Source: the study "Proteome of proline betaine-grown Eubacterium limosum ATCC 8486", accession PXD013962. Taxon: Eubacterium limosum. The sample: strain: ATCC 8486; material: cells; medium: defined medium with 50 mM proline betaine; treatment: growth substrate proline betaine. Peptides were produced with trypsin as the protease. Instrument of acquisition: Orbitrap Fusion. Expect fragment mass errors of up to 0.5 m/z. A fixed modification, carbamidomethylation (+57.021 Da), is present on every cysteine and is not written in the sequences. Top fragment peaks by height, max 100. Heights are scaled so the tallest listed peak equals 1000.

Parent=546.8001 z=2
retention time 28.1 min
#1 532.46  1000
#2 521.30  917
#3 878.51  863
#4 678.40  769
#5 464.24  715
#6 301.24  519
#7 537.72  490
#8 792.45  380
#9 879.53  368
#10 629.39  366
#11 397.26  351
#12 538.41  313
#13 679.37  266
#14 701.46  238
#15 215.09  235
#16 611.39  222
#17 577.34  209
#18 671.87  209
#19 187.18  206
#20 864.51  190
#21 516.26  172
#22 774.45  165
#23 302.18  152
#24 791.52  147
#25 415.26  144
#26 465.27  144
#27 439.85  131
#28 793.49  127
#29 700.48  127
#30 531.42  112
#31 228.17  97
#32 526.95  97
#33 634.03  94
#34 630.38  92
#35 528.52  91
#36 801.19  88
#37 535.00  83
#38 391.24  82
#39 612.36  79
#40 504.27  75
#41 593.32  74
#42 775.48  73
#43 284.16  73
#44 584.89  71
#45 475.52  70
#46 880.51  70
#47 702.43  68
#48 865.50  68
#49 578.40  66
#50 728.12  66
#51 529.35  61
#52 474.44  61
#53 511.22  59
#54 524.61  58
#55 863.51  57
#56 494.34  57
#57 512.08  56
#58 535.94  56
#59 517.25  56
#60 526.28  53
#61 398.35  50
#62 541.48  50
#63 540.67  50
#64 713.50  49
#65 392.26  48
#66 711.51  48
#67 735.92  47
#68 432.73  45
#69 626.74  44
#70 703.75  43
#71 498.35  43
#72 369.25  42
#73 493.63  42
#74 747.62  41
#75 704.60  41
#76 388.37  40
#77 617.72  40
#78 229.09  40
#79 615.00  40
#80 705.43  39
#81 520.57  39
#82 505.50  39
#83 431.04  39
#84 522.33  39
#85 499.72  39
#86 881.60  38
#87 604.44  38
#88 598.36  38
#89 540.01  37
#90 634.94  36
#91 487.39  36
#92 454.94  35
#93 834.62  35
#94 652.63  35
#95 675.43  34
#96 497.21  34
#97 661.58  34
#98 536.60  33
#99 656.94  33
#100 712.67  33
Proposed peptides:
* DVSITLYPGK: 99%
Mods: none
Chemical formula: C50H81N11O16
Theoretical neutral mass: 1091.5863 Da
Precursor mass error: -0.6 ppm
Matched intensity: 54%
Backbone bonds with an ion: 6 of 9
Order not fixed by the main ion series: D1-V2, P8-K10
Fragment matches: 301.24 y3, 464.24 y4, 577.34 y5, 678.40 y6, 791.52 y7, 878.51 y8, 439.85 y8 2+, 215.09 b2, 302.18 b3, 415.26 b4, 516.26 b5, 629.39 b6, 792.45 b7, 397.26 b4-H2O, 498.35 b5-H2O, 611.39 b6-H2O, 187.18 a2 or y2-NH3, 774.45 b7-H2O or y7-NH3, 537.72 precursor-H2O 2+, 398.35 b4-H2O M+1, 465.27 y4 M+1, 517.25 b5 M+1, 578.40 y5 M+1, 612.36 b6-H2O M+1, 630.38 b6 M+1, 679.37 y6 M+1, 793.49 b7 M+1, 879.53 y8 M+1